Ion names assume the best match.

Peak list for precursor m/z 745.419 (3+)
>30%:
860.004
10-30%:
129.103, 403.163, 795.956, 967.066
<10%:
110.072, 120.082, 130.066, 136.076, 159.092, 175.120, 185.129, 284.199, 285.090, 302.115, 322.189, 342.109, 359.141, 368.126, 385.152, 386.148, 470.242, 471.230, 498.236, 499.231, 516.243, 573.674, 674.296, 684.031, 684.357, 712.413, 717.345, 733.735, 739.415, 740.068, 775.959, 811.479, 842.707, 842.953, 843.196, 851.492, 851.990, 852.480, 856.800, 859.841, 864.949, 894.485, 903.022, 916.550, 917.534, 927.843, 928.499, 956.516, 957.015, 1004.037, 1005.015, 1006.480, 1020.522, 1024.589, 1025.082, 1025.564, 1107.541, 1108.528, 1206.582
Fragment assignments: y14++ = 775.959, y15++ = 811.479, y16++ = 860.004, y17++ = 916.550, y18++ = 967.066, y19++ = 1024.589, b2 = 302.115, b3 = 403.163, b4 = 516.243, y1-H2O = 129.103, y16-NH3++ = 851.492, b3-H2O = 385.152, b4-H2O = 498.236, prec-H2O+++ = 739.415, AL internal = 185.129, LLG internal = 284.199, immonium W = 159.092, y16-NH3++ 13C = 851.990, y19++ 13C = 1025.082
Peptide candidates:
1) WDTLPAPERPETAALLGLRK (0.90)
PTMs: none
Formula: C101H164N28O29
Bonds covered: 6 of 19
Protein match: 3-isopropylmalate dehydrogenase (leuB, A0A8S0W8A3)
Protein positions: 78-97
Species: Acididesulfobacillus acetoxydans
Observed mass: 2233.235 Da
Residues the ladder does not order: P7-K20

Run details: The sample comes from Acididesulfobacillus acetoxydans. Sample conditions: strain: DSM 29876; material: cells; medium: anoxic basal medium with glycerol and yeast extract; time: mid-exponential phase; treatment: sulfate as electron acceptor (20 mM sulfate). The sample was digested using trypsin. Spectra were acquired by HCD fragmentation; the instrument was Orbitrap Exploris 480.